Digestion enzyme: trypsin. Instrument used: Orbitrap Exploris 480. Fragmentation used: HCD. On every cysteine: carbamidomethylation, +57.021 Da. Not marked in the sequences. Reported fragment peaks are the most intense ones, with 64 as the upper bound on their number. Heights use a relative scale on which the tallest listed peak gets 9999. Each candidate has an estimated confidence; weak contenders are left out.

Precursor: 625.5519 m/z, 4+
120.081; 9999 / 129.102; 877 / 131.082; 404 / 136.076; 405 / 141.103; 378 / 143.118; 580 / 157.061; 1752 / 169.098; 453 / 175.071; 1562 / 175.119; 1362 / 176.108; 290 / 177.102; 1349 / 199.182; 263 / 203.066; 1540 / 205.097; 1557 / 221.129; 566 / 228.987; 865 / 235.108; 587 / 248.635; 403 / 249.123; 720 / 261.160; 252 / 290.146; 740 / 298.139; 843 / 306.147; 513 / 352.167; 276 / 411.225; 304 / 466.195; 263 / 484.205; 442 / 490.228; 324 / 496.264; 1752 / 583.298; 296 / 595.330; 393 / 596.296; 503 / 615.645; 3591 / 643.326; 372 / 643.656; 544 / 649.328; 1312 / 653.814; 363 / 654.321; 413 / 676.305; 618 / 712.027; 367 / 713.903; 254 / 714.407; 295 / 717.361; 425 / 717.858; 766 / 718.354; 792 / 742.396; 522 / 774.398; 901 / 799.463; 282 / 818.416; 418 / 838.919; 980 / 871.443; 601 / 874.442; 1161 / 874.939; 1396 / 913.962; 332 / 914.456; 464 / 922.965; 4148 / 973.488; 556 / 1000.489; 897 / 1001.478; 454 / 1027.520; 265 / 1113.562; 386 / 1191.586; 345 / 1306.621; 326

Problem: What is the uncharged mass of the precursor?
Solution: With 1.00728 as the proton mass, (m/z − 1.00728) × 4 = 2498.178 Da.

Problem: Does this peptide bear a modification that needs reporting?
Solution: The answer is no.

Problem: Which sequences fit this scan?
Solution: SDFGFTPAELKDEMIKWAEER - very strong

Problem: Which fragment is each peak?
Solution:
y(1) 175.119
y(6) 818.416
y(9) 1191.586
y(9)++ 596.296
y(10) 1306.621
y(10)++ 653.814
y(11)++ 717.858
y(12)++ 774.398
y(13)++ 838.919
y(14)++ 874.442
y(14)+++ 583.298
y(15)++ 922.965
y(15)+++ 615.645
y(16)++ 973.488
y(16)+++ 649.328
y(18)+++ 717.361
b(2) 203.066
y(15)-H2O++ 913.962
a(2) 175.071
internal-PA-CO 141.103
internal-PA 169.098
internal-FG-CO 177.102
internal-FG 205.097
internal-FT-CO 221.129
internal-FT 249.123
internal-PAE 298.139
internal-GFT 306.147
internal-FGF 352.167
internal-PAEL 411.225
imm F 120.081
y(10)++ isotope 654.321
y(11)++ isotope 718.354
y(14)++ isotope 874.939
y(15)-H2O++ isotope 914.456

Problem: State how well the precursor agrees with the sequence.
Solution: -0.1 ppm, based on a calculated m/z of 625.5520.

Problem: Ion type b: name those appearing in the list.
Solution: b2.

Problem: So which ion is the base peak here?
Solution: The ion at m/z 120.081 is imm F, corresponding to the immonium ion of phenylalanine.

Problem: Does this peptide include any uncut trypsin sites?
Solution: Missed cleavages: 2; C-terminal to K11 and K16.